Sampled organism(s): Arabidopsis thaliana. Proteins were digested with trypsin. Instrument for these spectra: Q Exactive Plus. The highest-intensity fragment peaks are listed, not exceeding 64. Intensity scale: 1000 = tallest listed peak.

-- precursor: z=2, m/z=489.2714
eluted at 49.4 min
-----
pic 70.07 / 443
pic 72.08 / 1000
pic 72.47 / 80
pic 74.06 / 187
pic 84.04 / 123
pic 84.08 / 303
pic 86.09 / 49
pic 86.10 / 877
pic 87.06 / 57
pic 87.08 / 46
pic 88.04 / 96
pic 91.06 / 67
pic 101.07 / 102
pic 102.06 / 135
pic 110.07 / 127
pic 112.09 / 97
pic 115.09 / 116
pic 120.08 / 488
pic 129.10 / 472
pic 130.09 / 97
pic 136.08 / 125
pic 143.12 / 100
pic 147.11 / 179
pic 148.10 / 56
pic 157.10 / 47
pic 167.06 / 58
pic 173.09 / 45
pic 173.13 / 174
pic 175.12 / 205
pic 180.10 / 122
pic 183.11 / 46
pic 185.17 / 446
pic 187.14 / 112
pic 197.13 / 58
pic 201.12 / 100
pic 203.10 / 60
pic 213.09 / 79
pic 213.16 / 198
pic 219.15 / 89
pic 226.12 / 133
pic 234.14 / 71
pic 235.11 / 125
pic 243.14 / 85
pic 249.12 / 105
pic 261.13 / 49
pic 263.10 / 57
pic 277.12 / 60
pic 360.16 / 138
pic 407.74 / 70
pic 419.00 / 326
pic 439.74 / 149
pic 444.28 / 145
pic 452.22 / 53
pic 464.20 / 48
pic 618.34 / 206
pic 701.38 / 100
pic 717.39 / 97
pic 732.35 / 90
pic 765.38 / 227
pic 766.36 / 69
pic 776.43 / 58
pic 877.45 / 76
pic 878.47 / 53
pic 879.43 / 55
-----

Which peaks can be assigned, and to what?
70.07 → imm P
72.08 → imm V
84.08 → imm K-NH3
86.10 → imm L/I
129.10 → y1-H2O
130.09 → y1-NH3
147.11 → y1
173.13 → int. LS-CO
183.11 → int. LS-H2O
185.17 → a2
201.12 → int. LS
213.16 → b2
234.14 → y2
261.13 → int. LM[Oxidation]
407.74 → y8-CH4SO(2+)
439.74 → y8(2+)
444.28 → y4
618.34 → y6
701.38 → y7-CH4SO
765.38 → y7
878.47 → y8

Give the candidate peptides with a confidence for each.
1. VLM[Oxidation]SSPLSK [near certain, 99%]